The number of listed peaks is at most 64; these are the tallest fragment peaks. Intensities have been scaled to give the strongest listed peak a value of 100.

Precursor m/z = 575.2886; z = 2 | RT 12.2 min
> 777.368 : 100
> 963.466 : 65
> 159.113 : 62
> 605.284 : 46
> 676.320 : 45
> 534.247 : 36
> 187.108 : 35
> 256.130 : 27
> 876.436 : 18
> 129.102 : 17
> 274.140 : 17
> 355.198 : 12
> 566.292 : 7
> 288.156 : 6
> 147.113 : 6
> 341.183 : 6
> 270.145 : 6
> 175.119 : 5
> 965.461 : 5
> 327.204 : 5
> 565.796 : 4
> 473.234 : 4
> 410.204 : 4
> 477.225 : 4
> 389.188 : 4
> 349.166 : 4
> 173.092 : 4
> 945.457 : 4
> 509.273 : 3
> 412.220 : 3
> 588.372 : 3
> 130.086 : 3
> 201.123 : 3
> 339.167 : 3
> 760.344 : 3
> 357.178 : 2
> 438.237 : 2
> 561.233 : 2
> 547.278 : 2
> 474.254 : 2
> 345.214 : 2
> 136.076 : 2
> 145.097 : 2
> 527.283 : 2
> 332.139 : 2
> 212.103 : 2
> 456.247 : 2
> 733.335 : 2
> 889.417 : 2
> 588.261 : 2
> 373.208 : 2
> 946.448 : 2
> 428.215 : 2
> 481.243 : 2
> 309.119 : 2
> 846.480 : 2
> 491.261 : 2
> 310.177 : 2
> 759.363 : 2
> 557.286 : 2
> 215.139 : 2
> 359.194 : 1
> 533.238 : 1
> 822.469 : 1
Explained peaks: 175.119 (y1 +R) | 349.166 (y2 +C(pam)) | 477.225 (y3 +Q) | 534.247 (y4 +G) | 605.284 (y5 +A) | 676.320 (y6 +A) | 777.368 (y7 +T) | 389.188 (y7++) | 876.436 (y8 +V) | 963.466 (y9 +S) | 187.108 (b2 +SV) | 274.140 (b3 +S) | 373.208 (b4 +V) | 474.254 (b5 +T) | 332.139 (y2-NH3) | 588.261 (y5-NH3) | 759.363 (y7-H2O) | 760.344 (y7-NH3) | 945.457 (y9-H2O) | 946.448 (y9-NH3) | 473.234 (y9-H2O++) | 256.130 (b3-H2O) | 355.198 (b4-H2O) | 456.247 (b5-H2O) | 527.283 (b6-H2O) | 159.113 (a2) | 345.214 (a4) | 145.097 (int(TA-CO)) | 173.092 (int(TA)) | 201.123 (int(VT)) | 270.145 (int(SVT-H2O)) | 288.156 (int(SVT)) | 359.194 (int(SVTA))
Candidate: SVSVTAAGQC(pam)R (90%)
Calculated monoisotopic mass: 1148.5608 Da
Error: +1.6 ppm
Intensity explained: 84%
Bond coverage: 9 of 10
Protein: Huntingtin-interacting protein 1 (HIP1, O00291)
Protein positions: 211-221
Stretches of unproven order: S1-V2

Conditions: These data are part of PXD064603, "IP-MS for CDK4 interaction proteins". Species of origin: Homo sapiens. Sample details: strain: HEK-293T; material: cells; genotype: Flag empty vector; treatment: anti-Flag immunoprecipitation; time: 48 h after transfection; extract: Flag M2-agarose pull-down, SDS-PAGE. Protease for the digest: trypsin. How were the spectra acquired? On Orbitrap Fusion Lumos, using HCD.